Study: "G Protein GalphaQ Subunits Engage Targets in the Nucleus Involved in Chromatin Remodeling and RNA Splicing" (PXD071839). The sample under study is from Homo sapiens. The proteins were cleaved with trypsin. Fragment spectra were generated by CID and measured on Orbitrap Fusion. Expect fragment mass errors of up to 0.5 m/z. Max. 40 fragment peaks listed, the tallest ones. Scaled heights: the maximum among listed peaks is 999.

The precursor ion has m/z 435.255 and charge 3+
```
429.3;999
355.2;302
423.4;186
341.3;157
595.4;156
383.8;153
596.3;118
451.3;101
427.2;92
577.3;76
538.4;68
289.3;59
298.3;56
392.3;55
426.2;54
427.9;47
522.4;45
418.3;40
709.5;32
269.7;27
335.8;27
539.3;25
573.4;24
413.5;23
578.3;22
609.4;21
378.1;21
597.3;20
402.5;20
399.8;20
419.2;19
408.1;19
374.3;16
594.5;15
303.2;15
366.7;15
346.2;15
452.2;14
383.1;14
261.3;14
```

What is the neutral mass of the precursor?
1302.743 Da, which is the difference m/z − 1.00728 multiplied by 3.

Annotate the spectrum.
451.3 [y1+ +K(+304.21)], 538.4 [y2+ +S], 269.7 [y2++], 595.4 [y3+ +G], 709.5 [b4+], 383.8 [b5++ +G], 577.3 [y3-H2O+], 355.2 [b4++ or y4++], 427.2 [b6++ or y6++], 429.3 [parent-H2O+++], 539.3 [y2+ iso1]

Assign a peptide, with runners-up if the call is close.
(+304.21)-M(+15.99)GSLGSK(+304.21)
Assignment confidence: 98%

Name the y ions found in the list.
y1, y2 and y3.